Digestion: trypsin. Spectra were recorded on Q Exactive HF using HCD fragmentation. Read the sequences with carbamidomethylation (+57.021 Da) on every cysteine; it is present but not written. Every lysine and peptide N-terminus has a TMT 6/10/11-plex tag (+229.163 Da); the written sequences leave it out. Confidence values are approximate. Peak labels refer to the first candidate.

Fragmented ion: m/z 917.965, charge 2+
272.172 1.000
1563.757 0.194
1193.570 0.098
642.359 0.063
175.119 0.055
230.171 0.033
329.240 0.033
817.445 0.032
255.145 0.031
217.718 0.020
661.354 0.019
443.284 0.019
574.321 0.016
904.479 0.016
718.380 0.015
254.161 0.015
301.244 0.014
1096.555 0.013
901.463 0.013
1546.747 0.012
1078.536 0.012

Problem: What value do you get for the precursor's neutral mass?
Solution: The neutral mass is 1833.915 Da, from (m/z − 1.00728) × 2.

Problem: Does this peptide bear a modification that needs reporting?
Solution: Yes, report deamidation on N10.

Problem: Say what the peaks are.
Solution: [(175.119, "y1"), (272.172, "y2"), (642.359, "y6"), (329.240, "b1"), (443.284, "b2"), (574.321, "b3"), (661.354, "b4"), (718.380, "b5"), (817.445, "b6"), (904.479, "b7"), (1078.536, "b9"), (1193.570, "b10"), (1563.757, "b14"), (254.161, "y2-H2O"), (255.145, "y2-NH3"), (1546.747, "b14-NH3"), (301.244, "a1"), (230.171, "tag ion")]

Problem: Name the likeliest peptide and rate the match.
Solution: VNMSGVSSSN[Deamidated]GVVDPR
Estimated probability: 0.99

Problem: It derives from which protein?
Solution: Ubiquitin conjugating enzyme E2 V1 (Ube2v1l1, A0ABK0LZ33), residues 312 to 327; it is shared, with other genes numbering 2.

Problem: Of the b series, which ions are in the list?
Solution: b1, b2, b3, b4, b5, b6, b7, b9, b10 and b14.

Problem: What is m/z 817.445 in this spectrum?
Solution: What appears at m/z 817.445 is b6, namely the first 6 residues (VNMSGV), charge 1+.

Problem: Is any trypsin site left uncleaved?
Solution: None present.